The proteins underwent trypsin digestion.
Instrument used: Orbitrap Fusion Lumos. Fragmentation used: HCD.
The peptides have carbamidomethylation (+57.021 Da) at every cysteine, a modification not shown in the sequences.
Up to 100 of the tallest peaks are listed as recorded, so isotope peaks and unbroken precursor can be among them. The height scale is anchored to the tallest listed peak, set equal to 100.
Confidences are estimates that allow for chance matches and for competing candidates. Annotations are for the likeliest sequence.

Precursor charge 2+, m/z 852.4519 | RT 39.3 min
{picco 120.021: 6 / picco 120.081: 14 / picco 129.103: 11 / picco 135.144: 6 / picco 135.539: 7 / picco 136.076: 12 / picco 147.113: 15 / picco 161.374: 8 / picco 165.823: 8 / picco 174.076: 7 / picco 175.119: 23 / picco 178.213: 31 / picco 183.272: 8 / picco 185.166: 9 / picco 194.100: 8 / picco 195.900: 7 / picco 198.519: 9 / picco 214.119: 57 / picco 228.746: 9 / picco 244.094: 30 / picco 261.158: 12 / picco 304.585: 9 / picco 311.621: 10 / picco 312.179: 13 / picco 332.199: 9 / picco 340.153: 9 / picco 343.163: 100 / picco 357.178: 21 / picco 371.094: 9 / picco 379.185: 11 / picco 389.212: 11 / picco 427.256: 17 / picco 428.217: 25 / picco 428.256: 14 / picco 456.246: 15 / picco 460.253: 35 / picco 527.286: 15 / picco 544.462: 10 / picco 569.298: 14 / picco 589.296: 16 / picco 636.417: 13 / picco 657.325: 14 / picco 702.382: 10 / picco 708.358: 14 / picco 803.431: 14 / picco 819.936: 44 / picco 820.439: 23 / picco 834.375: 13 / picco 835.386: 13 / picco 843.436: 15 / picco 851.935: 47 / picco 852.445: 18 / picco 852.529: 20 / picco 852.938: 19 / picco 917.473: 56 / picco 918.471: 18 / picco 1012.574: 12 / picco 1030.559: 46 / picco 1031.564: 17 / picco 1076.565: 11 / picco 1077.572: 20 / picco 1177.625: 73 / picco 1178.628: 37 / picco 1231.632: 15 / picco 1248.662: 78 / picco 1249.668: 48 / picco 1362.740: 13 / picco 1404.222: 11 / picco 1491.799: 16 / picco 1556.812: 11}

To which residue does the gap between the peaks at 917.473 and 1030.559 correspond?
Between the peaks lies a gap of 113.086, matching leucine or isoleucine (L/I), for which the residue mass is 113.084.

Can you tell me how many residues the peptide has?
It contains 15 residues.

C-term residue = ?
Lysine, symbol K.

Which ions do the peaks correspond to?
147.11 -> y(1), 261.16 -> y(2), 389.21 -> y(3), 460.25 -> y(4), 589.30 -> y(5), 702.38 -> y(6), 803.43 -> y(7), 917.47 -> y(8), 1030.56 -> y(9), 1177.63 -> y(10), 1248.66 -> y(11), 214.12 -> b(2), 343.16 -> b(3), 456.25 -> b(4), 527.29 -> b(5), 129.10 -> y(1)-H2O, 1231.63 -> y(11)-NH3, 657.33 -> b(6)-NH3, 428.26 -> a(4), 244.09 -> int. NE, 332.20 -> int. IAF, 357.18 -> int. NEI, 428.22 -> int. NEIA, 120.08 -> imm(F), 918.47 -> y(8) M+1, 1031.56 -> y(9) M+1, 1178.63 -> y(10) M+1, 1249.67 -> y(11) M+1

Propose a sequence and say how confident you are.
VNEIAFINTLEAQNK
Est. probability: 0.99

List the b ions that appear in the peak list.
b2, b3, b4 and b5.

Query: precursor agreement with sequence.
Theoretical m/z = 852.4518, thus error = +0.1 ppm.

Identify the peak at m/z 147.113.
The signal at m/z 147.113 is annotated y(1): the last residue (K), charge 1+.

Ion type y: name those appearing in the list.
y1, y2, y3, y4, y5, y6, y7, y8, y9, y10 and y11.